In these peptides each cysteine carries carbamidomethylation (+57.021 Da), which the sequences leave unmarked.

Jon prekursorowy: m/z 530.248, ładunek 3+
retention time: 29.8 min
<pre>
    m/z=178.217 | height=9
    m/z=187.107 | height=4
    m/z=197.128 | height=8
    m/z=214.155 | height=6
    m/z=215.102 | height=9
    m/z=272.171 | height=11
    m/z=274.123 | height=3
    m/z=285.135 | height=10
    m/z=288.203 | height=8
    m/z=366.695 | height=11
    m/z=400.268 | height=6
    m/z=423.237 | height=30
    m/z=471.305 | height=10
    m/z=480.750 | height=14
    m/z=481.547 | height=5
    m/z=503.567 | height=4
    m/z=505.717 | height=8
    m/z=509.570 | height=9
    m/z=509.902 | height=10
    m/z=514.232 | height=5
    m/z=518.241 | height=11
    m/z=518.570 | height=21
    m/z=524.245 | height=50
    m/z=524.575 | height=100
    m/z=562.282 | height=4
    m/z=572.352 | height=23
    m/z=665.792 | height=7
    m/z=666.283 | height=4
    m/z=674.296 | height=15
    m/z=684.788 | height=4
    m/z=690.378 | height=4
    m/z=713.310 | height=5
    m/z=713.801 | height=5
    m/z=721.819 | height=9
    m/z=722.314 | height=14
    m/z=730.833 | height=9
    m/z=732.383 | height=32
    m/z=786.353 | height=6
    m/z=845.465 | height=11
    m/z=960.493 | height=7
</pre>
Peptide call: QINNYVEKETQGK with a calcium ion in place of two protons (+37.947 Da); the site is not settled - very low, 35%
Precursor neutral mass: 1587.722 Da
Peak assignments:
ion	m/z
y2-NH3	187.107
a2	214.155
b8-NH3^2	505.717
b8^2	514.232
prec-H2O^3	524.245
prec-NH3^3	524.575
y5	562.282
y11-NH3^2	665.792
y11^2	674.296
b11-NH3^2	684.788
y6	690.378
b12-NH3^2	713.310
b12^2	721.819
y12-NH3^2	722.314
y12^2	730.833

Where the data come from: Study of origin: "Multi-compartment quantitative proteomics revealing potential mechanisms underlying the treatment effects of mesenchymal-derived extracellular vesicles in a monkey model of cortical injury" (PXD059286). Sample species: Macaca mulatta. Experimental condition: material: depleted plasma; health: cortical injury of primary motor cortex; time: 14 days after injury (before second infusion). Protease used: trypsin. Instrument: Orbitrap Fusion Lumos, HCD.